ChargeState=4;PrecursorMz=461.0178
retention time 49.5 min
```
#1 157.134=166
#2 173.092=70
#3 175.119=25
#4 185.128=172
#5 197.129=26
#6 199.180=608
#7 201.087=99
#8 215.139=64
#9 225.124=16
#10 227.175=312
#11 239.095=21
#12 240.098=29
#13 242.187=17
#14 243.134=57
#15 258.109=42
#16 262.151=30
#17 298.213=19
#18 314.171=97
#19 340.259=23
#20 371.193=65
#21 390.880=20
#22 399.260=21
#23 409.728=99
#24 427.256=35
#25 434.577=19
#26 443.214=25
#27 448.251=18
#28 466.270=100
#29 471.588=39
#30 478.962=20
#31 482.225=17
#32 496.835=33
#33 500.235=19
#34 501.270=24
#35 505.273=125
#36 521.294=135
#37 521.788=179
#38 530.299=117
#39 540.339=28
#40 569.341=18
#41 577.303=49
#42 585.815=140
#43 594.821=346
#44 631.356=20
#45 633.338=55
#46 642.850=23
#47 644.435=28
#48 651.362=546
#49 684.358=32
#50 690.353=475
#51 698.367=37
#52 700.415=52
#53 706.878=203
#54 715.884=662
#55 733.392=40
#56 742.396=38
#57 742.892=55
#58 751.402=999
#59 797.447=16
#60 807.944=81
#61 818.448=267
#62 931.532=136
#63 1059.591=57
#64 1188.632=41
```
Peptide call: ILLAELEQLKGQGK[Carboxymethyl]SR
Est. probability: 75%
Other candidates: n/a
Neutral mass: 1840.042 Da
Marked peaks: {"y13^2+": 751.402, "y12^2+": 715.884, "a2": 199.180, "y11^2+": 651.362, "y6": 690.353, "y10^2+": 594.821, "b2": 227.175, "y7": 818.448, "y12-H2O^2+": 706.878, "y9-NH3^2+": 521.788, "internal LA": 185.128, "internal LA-CO": 157.134, "y10-H2O^2+": 585.815, "y8": 931.532, "y9-H2O^2+": 521.294, "y4": 505.273, "y9^2+": 530.299, "y8^2+": 466.270, "y7^2+": 409.728, "internal AE": 201.087, "internal LAE": 314.171, "y14^2+": 807.944, "internal AE-CO": 173.092, "internal LEQ": 371.193, "internal EL-CO": 215.139, "y9": 1059.591, "internal EL": 243.134, "y5": 633.338, "y13-NH3^2+": 742.892, "internal EQ": 258.109, "y10": 1188.632, "y13-H2O^2+": 742.396, "internal LLAE": 427.256, "y2": 262.151, "internal EQ-H2O": 240.098, "b5": 540.339, "y1": 175.119, "internal AELE": 443.214, "y13^3+": 501.270, "b3": 340.259, "y11-NH3^2+": 642.850, "internal ELEQ": 500.235, "y11^3+": 434.577, "internal LLA": 298.213, "y3": 448.251, "internal LK": 242.187, "internal EL-H2O": 225.124}

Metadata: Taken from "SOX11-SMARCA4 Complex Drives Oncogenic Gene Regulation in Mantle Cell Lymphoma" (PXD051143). Species of origin: Homo sapiens. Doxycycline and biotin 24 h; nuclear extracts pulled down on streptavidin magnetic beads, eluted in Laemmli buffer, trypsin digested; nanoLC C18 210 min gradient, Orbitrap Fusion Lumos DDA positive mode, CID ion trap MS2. Experimental condition: strain: JVM2; material: nuclear protein extract; genotype: BioID2 only (control); treatment: doxycycline 0.1 ug/mL and biotin 50 uM; time: 24 h; extract: streptavidin pull-down of biotinylated proteins. Digestion was done with trypsin. Spectra from Orbitrap Fusion Lumos, fragmentation method HCD.